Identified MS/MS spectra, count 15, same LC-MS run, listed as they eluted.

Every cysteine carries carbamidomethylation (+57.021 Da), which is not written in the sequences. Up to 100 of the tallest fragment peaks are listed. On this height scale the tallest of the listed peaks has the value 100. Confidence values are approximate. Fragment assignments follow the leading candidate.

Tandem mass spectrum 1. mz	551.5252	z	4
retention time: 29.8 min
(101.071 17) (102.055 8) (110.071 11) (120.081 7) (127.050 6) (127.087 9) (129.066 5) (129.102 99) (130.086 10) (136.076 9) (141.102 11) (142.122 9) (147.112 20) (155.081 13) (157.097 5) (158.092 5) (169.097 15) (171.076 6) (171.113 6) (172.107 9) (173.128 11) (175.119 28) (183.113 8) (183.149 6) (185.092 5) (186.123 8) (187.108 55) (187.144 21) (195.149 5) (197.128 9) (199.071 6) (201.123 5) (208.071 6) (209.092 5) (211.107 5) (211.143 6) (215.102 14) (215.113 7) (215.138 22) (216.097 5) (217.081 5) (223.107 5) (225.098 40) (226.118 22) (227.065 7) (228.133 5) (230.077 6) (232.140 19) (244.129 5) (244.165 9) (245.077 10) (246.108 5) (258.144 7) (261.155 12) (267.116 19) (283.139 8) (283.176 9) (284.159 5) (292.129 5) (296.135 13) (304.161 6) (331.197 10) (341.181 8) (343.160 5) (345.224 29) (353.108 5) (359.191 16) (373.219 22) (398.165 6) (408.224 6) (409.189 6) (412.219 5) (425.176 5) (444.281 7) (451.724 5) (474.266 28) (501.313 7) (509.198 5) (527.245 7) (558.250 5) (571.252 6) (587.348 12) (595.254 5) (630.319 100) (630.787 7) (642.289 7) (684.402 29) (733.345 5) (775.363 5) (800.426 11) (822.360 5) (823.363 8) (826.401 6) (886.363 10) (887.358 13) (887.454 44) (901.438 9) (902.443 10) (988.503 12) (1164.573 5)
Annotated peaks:
ion	m/z
y1 +R	175.119
y3 +PT	373.219
y4 +T	474.266
y5 +L	587.348
y6 +P	684.402
b2 +SH	225.098
b3 +A	296.135
b4 +E	425.176
b12++	630.787
y1-NH3	158.092
immonium Q	101.071
immonium E	102.055
immonium H	110.071
Proposed sequence: SHAEGPQRPGQDATSPLTPTR (confidence 90%)
Explained intensity: 18%

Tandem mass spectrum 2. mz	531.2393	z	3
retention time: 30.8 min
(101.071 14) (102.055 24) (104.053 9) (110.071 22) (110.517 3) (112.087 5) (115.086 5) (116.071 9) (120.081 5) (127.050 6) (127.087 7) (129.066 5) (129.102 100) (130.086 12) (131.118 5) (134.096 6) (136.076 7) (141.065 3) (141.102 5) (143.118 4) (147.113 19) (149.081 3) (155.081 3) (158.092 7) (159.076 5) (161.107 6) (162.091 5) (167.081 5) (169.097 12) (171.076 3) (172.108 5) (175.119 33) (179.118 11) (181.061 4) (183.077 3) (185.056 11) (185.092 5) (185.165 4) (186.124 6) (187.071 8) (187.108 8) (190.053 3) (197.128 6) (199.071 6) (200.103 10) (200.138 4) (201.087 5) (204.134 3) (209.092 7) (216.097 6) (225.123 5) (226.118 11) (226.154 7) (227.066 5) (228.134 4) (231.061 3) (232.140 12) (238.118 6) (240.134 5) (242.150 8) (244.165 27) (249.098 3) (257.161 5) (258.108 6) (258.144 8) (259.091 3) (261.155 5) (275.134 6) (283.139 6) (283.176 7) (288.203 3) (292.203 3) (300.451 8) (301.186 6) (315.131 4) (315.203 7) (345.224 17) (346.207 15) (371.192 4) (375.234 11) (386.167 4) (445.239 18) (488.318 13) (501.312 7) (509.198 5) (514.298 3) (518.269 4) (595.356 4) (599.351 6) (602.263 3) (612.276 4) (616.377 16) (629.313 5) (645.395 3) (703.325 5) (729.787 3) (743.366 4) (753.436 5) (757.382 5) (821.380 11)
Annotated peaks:
ion	m/z
y1 +K	147.113
y2 +N	261.155
y4 +PS	445.239
y6 +EE	703.325
b2++ +KW	158.092
y1-H2O	129.102
y1-NH3	130.086
b5-NH3	612.276
immonium Q	101.071
immonium E	102.055
immonium M	104.053
Proposed sequence: KWDAQMEEEPSNK (confidence 90%)
Explained intensity: 26%

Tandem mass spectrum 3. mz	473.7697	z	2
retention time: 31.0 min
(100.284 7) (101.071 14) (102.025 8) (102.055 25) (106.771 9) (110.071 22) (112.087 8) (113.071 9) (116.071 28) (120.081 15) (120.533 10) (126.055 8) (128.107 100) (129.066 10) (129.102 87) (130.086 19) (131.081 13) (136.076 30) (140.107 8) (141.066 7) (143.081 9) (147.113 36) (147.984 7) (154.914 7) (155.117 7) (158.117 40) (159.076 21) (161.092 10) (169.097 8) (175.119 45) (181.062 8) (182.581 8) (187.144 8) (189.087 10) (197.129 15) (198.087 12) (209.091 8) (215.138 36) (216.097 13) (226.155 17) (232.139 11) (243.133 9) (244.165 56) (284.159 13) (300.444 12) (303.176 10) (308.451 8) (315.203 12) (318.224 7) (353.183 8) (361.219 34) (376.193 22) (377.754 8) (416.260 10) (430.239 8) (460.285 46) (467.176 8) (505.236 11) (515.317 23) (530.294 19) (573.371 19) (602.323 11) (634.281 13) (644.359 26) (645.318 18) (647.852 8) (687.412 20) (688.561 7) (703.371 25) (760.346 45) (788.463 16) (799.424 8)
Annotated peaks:
ion	m/z
y1 +R	175.119
y3 +SV	361.219
y4 +V	460.285
y5 +L	573.371
y6 +N	687.412
y7 +T	788.463
b2 +AS	159.076
b2-H2O	141.066
a2	131.081
immonium R-NH3	112.087
Proposed sequence: ASTNLVSVR (confidence 99%)
Explained intensity: 17%

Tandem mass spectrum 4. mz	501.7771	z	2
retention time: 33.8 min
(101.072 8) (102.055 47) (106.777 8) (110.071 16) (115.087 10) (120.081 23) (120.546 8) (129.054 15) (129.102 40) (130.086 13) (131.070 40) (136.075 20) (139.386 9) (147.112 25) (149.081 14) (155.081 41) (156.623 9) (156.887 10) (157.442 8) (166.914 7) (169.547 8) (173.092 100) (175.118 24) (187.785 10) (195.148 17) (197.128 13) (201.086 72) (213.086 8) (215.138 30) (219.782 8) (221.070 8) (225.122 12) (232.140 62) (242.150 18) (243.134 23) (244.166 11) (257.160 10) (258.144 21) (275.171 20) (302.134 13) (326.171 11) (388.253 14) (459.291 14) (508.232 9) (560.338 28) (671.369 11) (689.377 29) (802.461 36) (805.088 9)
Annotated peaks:
ion	m/z
y1 +K	147.112
y2 +Q	275.171
y3 +L	388.253
y4 +A	459.291
y5 +T	560.338
y6 +E	689.377
y7 +L	802.461
b2 +AE	201.086
y1-H2O	129.102
y1-NH3	130.086
y2-H2O	257.160
y2-NH3	258.144
y6-H2O	671.369
a2	173.092
internal ETA	302.134
immonium Q	101.072
immonium E	102.055
Proposed sequence: AELETALQK (confidence 99%)
Explained intensity: 49%

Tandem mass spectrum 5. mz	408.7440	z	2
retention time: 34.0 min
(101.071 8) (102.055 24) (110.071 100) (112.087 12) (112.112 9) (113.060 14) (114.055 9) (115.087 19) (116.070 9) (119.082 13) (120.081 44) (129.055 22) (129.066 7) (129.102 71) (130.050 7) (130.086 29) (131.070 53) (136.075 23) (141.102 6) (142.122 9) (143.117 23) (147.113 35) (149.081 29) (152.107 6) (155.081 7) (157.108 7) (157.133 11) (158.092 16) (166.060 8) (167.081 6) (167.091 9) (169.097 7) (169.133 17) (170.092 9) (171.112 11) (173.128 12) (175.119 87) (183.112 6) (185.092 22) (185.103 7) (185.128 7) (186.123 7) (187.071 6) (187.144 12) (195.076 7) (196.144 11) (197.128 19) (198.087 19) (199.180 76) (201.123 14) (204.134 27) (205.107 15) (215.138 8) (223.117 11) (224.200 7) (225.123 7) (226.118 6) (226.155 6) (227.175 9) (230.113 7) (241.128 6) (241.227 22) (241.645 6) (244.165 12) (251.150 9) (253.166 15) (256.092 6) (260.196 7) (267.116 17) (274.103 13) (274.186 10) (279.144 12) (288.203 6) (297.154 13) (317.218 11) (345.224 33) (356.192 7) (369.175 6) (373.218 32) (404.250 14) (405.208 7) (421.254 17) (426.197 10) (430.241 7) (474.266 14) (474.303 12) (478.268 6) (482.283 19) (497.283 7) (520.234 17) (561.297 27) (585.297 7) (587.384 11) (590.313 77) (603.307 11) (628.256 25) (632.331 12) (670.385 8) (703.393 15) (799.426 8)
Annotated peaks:
ion	m/z
y1 +K	147.113
y2 +G	204.134
y3 +L	317.218
y4 +S	404.250
y6 +GE	590.313
y7 +I	703.393
b2 +LI	227.175
y1-H2O	129.102
y1-NH3	130.086
y2-H2O	186.123
a2	199.180
immonium E	102.055
Proposed sequence: LIGESLGK (confidence 99%)
Explained intensity: 23%

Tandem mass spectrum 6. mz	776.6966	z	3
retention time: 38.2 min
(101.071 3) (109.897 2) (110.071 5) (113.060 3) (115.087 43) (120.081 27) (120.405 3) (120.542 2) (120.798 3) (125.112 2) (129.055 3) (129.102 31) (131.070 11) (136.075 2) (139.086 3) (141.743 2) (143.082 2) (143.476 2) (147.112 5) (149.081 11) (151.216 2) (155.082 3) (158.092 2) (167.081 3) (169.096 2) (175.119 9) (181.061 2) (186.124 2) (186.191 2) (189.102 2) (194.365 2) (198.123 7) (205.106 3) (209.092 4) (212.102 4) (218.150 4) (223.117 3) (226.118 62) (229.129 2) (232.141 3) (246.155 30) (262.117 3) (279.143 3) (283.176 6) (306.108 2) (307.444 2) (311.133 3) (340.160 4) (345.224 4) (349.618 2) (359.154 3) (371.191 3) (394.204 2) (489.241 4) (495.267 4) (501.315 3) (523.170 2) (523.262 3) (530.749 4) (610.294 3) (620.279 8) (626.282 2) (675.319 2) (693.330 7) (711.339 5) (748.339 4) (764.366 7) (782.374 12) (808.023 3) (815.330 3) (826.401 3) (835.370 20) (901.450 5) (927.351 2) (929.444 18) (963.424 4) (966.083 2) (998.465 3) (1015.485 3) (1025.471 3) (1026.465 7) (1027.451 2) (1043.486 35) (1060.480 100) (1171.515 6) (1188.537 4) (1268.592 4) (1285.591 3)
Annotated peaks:
ion	m/z
y1 +R	175.119
y2 +A	246.155
y4 +QD	489.241
y5 +M	620.279
y6 +Q	748.339
y7 +S	835.370
y8 +Q	963.424
y9 +P	1060.480
y9++	530.749
y10 +Q	1188.537
y11 +P	1285.591
b5	523.262
b6 +S	610.294
b7 +T	711.339
b8 +A	782.374
b9 +F	929.444
b10 +N	1043.486
b12 +PQ	1268.592
y1-NH3	158.092
y2-NH3	229.129
y10-NH3	1171.515
b7-H2O	693.330
b8-H2O	764.366
b10-H2O	1025.471
b10-NH3	1026.465
a5	495.267
a9	901.450
internal PQ-CO	198.123
internal NP	212.102
internal PQ	226.118
internal FN	262.117
internal NPQ	340.160
immonium Q	101.071
immonium H	110.071
immonium F	120.081
Proposed sequence: ASLNHSTAFNPQPQSQMQDAR (confidence 99%)
Explained intensity: 65%

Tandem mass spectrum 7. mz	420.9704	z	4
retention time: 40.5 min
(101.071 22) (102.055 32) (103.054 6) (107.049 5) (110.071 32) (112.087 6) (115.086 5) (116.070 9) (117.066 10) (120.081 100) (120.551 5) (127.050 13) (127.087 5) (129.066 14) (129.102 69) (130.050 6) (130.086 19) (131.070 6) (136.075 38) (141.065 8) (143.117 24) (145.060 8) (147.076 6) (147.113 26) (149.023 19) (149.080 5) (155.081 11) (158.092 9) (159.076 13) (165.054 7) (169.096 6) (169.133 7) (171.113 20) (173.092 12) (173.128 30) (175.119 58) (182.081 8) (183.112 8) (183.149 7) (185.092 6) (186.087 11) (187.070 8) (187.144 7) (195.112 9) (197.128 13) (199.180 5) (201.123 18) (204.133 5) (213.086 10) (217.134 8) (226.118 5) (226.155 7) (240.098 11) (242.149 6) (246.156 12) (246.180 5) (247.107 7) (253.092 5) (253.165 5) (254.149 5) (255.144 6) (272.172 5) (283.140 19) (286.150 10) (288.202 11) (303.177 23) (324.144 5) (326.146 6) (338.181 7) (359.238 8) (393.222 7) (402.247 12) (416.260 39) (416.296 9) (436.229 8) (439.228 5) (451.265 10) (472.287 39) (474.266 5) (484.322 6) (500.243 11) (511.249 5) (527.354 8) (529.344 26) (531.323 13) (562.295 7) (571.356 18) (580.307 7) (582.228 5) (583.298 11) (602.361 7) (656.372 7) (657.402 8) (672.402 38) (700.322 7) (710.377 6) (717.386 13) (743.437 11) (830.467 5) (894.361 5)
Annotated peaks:
ion	m/z
y1 +R	175.119
y2 +Q	303.177
y3 +L	416.260
y4 +L	529.344
y5 +Q	657.402
b2 +SG	145.060
y1-NH3	158.092
y2-NH3	286.150
b2-H2O	127.050
a2	117.066
immonium Q	101.071
immonium E	102.055
immonium H	110.071
immonium R-NH3	112.087
Proposed sequence: SGEEHDKLQQLLQR (confidence 90%)
Explained intensity: 22%

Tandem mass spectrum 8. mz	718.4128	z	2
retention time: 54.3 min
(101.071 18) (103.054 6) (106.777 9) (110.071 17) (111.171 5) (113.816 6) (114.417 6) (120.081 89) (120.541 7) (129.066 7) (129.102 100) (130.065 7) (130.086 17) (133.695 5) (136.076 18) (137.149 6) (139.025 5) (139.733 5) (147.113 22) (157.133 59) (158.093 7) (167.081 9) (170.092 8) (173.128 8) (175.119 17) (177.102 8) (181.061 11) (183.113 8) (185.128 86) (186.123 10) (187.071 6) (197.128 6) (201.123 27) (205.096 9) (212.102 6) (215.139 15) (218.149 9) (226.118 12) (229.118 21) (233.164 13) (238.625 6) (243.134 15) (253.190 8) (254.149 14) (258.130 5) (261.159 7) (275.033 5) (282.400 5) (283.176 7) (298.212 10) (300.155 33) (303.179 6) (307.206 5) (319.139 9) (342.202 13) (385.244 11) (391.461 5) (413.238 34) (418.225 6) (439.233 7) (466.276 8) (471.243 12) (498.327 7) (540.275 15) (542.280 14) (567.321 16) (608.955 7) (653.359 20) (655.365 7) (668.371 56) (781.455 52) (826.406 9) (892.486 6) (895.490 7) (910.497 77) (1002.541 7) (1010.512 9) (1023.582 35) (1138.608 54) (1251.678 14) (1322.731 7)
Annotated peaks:
ion	m/z
y1 +K	147.113
y3 +YR	466.276
y4 +T	567.321
y5 +T	668.371
y6 +I	781.455
y7 +E	910.497
y8 +I	1023.582
y9 +D	1138.608
y11 +AL	1322.731
b2 +LA	185.128
b3 +L	298.212
b4 +D	413.238
b6 +IE	655.365
y1-H2O	129.102
y1-NH3	130.086
y7-H2O	892.486
y11-NH3++	653.359
a2	157.133
a4	385.244
internal IT-H2O	197.128
internal LD-CO	201.123
internal IT	215.139
internal LD	229.118
internal IE	243.134
internal ALD	300.155
internal LDI	342.202
internal LDIE	471.243
immonium Y	136.076
Proposed sequence: LALDIEITTYRK (confidence 99%)
Explained intensity: 61%

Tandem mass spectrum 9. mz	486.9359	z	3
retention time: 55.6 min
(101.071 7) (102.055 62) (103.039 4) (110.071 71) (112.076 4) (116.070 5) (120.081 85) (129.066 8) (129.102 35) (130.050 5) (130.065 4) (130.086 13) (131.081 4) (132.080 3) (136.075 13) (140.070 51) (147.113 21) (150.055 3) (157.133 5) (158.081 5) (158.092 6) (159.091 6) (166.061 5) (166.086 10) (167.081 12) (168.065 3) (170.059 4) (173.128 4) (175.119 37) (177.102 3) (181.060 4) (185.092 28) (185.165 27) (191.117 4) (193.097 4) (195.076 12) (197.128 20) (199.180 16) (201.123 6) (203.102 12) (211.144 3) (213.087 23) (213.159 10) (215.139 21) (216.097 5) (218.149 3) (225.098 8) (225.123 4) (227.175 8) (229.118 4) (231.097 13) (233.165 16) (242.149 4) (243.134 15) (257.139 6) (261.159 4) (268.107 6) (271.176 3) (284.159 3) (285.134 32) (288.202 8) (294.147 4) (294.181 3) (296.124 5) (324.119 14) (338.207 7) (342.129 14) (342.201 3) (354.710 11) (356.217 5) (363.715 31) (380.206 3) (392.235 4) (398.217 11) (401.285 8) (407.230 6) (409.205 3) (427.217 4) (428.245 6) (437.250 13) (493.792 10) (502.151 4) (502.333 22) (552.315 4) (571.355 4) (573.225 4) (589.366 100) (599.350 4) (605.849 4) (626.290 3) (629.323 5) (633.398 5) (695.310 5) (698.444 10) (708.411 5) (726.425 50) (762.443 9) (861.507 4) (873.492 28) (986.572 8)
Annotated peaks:
ion	m/z
y1 +R	175.119
y2 +L	288.202
y3 +L	401.285
y4 +T	502.333
y5 +S	589.366
y6 +H	726.425
y6++	363.715
y7 +F	873.492
y7++	437.250
y8 +L	986.572
y8++	493.792
b2 +ET	231.097
y1-NH3	158.092
y2-NH3	271.176
y5-H2O	571.355
y6-H2O	708.411
y6-H2O++	354.710
y7-H2O++	428.245
y10-H2O++	605.849
b2-H2O	213.087
b3-H2O	342.129
a1	102.055
a2	203.102
internal TL-H2O	197.128
internal IL-CO	199.180
internal TL	215.139
internal HS	225.098
internal EI-H2O	225.123
internal IL	227.175
internal LF-CO	233.165
internal EI	243.134
internal FH-CO	257.139
internal LF	261.159
internal FH	285.134
internal EIL-H2O	338.207
internal EIL	356.217
internal LFH	398.217
immonium H	110.071
immonium F	120.081
Proposed sequence: ETEILFHSTLLR (confidence 99%)
Explained intensity: 63%

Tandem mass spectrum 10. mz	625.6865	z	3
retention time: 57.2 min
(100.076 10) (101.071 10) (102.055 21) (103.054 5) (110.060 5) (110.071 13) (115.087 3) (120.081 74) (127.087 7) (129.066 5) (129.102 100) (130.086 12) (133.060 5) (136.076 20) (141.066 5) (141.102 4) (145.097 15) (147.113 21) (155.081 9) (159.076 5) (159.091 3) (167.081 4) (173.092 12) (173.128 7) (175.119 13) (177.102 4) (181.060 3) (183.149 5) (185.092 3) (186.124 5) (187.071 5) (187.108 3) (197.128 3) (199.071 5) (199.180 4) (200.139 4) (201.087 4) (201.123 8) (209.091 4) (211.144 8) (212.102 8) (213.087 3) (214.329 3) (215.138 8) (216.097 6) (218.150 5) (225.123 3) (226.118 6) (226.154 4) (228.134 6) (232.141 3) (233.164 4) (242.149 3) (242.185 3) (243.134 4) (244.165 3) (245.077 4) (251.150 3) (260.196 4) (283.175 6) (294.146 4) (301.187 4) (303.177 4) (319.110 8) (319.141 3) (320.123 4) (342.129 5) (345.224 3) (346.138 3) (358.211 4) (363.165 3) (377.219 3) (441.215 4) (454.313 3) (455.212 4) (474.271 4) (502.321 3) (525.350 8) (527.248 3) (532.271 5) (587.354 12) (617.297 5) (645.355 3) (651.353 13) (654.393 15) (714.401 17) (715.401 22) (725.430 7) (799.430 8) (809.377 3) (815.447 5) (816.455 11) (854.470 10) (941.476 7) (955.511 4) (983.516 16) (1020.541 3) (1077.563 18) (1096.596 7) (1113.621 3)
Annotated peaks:
ion	m/z
y1 +K	147.113
y2 +M[Oxidation]	294.146
y3 +F	441.215
y5 +PL	651.353
b4	454.313
b5 +A	525.350
b6 +E	654.393
b7 +A	725.430
b8 +E	854.470
b9 +E	983.516
b10 +L	1096.596
y1-H2O	129.102
y1-NH3	130.086
y3-CH4SO	377.219
y5-CH4SO	587.354
b2-NH3++	127.087
internal PLF	358.211
immonium E	102.055
immonium F	120.081
Proposed sequence: RLLAAEAEELKPLFM[Oxidation]K (confidence 99%)
Explained intensity: 42%

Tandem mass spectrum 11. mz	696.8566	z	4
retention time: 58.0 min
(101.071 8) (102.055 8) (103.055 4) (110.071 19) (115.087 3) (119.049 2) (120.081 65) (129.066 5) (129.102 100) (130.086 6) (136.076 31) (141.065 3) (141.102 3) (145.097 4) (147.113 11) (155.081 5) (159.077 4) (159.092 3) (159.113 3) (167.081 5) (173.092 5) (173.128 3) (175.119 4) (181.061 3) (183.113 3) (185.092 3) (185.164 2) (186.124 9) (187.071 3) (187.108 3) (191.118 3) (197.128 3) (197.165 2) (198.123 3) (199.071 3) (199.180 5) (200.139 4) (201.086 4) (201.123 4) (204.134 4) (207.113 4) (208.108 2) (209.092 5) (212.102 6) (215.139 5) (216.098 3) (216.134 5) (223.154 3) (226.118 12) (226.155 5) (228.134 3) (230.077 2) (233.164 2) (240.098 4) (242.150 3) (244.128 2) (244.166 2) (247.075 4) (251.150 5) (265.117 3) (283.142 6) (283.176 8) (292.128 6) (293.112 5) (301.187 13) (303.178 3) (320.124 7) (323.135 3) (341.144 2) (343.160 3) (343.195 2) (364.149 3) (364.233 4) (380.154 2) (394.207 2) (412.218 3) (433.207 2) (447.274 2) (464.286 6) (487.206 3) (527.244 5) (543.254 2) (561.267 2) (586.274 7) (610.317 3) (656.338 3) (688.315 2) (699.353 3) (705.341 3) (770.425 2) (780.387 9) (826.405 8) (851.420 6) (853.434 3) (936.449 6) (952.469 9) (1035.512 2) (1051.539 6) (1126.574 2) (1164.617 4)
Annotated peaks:
ion	m/z
y1 +K	147.113
y3++ +FI	204.134
y4 +G	464.286
y7 +SND	780.387
y8 +A	851.420
y9 +T	952.469
y10 +V	1051.539
y11 +L	1164.617
b3 +VKD	343.195
b8	936.449
b9 +V	1035.512
y1-H2O	129.102
y1-NH3	130.086
internal DGF	320.124
internal SFE	364.149
internal DGFI	433.207
internal PDHH	487.206
internal PDHHV	586.274
internal PDHHVL	699.353
immonium E	102.055
immonium H	110.071
immonium F	120.081
Proposed sequence: VKDMVSFEVPDHHVLVTASNDGFIK (confidence 90%)
Explained intensity: 47%

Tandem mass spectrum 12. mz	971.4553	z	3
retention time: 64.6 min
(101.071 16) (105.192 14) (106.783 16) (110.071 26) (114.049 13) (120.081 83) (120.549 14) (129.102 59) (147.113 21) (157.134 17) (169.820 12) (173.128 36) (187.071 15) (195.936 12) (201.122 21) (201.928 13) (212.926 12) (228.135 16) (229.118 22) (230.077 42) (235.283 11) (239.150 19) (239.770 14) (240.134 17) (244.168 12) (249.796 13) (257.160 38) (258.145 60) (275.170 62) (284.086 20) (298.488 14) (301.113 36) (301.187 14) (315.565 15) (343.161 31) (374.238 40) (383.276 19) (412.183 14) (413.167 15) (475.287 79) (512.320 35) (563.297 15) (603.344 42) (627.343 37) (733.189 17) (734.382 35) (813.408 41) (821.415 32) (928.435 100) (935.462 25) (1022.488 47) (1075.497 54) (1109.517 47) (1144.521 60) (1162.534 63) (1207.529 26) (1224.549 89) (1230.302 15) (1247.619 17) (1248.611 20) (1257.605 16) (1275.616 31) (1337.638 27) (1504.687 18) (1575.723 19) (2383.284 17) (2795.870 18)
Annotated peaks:
ion	m/z
y1 +K	147.113
y2 +Q	275.170
y3 +V	374.238
y4 +T	475.287
y5 +Q	603.344
y6 +M	734.382
y7 +S	821.415
y8 +N	935.462
y9 +S	1022.488
y10 +S	1109.517
y11 +D	1224.549
y12 +L	1337.638
b3 +RLL	383.276
b4 +E	512.320
b5 +D	627.343
b7 +GE	813.408
b8 +D	928.435
b9 +F	1075.497
b10 +S	1162.534
b11 +L	1275.616
b13 +ND	1504.687
b14 +A	1575.723
y1-H2O	129.102
y2-H2O	257.160
y2-NH3	258.145
y11-NH3	1207.529
b10-H2O	1144.521
b11-H2O	1257.605
a11	1247.619
internal SL-CO	173.128
internal GE	187.071
internal SL	201.122
internal LN	228.135
internal LD	229.118
internal ND	230.077
internal NDA	301.113
internal LND	343.161
immonium Q	101.071
immonium F	120.081
Proposed sequence: RLLEDGEDFSLNDALDSSNSMQTVQK (confidence 99%)
Explained intensity: 78%

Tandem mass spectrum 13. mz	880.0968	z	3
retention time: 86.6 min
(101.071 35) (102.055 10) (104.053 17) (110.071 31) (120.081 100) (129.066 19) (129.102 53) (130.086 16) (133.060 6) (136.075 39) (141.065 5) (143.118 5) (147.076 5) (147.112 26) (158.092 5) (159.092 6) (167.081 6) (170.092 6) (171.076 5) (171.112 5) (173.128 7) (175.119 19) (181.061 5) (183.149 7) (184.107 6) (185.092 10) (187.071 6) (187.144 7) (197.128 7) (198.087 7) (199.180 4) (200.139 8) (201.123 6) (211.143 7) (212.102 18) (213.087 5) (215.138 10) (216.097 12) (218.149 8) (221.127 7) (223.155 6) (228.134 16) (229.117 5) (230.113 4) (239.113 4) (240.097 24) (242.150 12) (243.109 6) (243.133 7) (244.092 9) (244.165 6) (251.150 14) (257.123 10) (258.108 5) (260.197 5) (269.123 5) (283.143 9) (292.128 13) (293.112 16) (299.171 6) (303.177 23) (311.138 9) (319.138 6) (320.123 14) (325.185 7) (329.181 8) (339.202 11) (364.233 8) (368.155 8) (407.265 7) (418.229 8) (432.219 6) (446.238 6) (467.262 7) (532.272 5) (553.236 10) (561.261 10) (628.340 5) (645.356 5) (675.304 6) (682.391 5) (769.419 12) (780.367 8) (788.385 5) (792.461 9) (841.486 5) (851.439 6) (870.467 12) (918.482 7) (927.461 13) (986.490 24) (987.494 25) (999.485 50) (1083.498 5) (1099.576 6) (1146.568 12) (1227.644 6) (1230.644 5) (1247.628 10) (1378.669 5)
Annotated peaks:
ion	m/z
y1 +K	147.112
y2 +L	260.197
y3 +F	407.265
y5 +FQ	682.391
y6 +S	769.419
y7 +T	870.467
y10 +TFE	1247.628
y11 +M	1378.669
b4	446.238
y1-H2O	129.102
y1-NH3	130.086
b10-H2O	986.490
internal GIQ	299.171
internal IQS	329.181
internal PLQ	339.202
internal PLQQ	467.262
immonium Q	101.071
immonium E	102.055
immonium M	104.053
immonium F	120.081
b10-H2O M+1	987.494
Proposed sequence: FGIQSSSSPLQQMTFETSFQFLK (confidence 90%)
Explained intensity: 35%

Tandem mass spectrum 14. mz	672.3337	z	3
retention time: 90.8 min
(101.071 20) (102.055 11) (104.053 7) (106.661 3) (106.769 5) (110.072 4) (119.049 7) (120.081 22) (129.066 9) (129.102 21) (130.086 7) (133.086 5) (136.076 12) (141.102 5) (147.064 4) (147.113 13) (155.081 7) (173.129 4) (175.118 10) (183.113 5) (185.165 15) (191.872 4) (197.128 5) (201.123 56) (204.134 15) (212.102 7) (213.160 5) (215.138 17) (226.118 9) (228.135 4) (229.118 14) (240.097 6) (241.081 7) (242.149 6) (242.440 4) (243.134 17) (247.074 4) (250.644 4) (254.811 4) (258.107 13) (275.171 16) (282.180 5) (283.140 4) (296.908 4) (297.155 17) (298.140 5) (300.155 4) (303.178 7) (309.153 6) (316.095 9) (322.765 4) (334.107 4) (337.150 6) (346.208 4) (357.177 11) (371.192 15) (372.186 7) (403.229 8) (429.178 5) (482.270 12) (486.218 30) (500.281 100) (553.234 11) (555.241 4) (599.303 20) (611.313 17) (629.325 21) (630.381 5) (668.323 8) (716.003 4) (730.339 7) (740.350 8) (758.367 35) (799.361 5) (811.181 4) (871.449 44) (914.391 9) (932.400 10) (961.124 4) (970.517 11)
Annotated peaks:
ion	m/z
y1 +K	147.113
y2 +G	204.134
y3 +A	275.171
y4 +A	346.208
y5 +G	403.229
y6 +P	500.281
y6++	250.644
y7 +E	629.325
y8 +E	758.367
y9 +L	871.449
y10 +V	970.517
b2 +DL	229.118
b3 +Q	357.177
b4 +E	486.218
b5 +I	599.303
b6 +M	730.339
b8 +DS	932.400
y1-H2O	129.102
y1-NH3	130.086
y7-H2O	611.313
y8-H2O	740.350
b8-H2O	914.391
a2	201.123
internal GA	129.066
internal PG	155.081
internal LV-CO	185.165
internal LV	213.160
internal EI-CO	215.138
internal PGA	226.118
internal QE-H2O	240.097
internal LQ	242.149
internal EI	243.134
internal MD	247.074
internal QE	258.107
internal PGAA	297.155
internal MDS-H2O	316.095
internal MDS	334.107
internal LQE	371.192
immonium Q	101.071
immonium E	102.055
immonium M	104.053
Proposed sequence: DLQEIMDSLVLEEPGAAGK (confidence 99%)
Explained intensity: 74%

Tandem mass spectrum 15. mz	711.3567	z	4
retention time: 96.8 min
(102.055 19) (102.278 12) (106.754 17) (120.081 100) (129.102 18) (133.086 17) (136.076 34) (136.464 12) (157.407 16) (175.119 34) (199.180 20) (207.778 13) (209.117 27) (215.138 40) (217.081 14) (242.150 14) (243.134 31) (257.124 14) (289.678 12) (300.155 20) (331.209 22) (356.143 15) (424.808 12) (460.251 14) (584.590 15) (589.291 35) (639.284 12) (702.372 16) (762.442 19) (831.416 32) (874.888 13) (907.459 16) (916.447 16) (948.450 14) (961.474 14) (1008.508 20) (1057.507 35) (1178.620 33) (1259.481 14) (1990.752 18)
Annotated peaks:
ion	m/z
y1 +R	175.119
y3 +GV	331.209
y4 +E	460.251
y5 +E	589.291
y6 +I	702.372
y7 +E	831.416
y9 +PE	1057.507
y16++	907.459
b3 +GQA	257.124
b9	916.447
internal EEP	356.143
immonium E	102.055
immonium F	120.081
Proposed sequence: GQANAVFDILAVLQSEEPEEIEEGVR (confidence 90%)
Explained intensity: 43%

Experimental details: In terms of species, the sample is from Mus musculus. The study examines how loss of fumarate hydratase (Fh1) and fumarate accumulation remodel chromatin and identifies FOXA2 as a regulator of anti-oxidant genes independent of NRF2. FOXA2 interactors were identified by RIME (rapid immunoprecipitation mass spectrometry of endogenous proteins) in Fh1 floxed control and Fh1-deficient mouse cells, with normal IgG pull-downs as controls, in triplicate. Sample details: strain: Fh1-/- clone 1 cell line; material: cells; genotype: Fh1 knockout; time: 48 hours culture; extract: RIME immunoprecipitation, on-bead tryptic digest. Proteins were digested with trypsin. Recorded with HCD fragmentation (instrument: Q Exactive HF).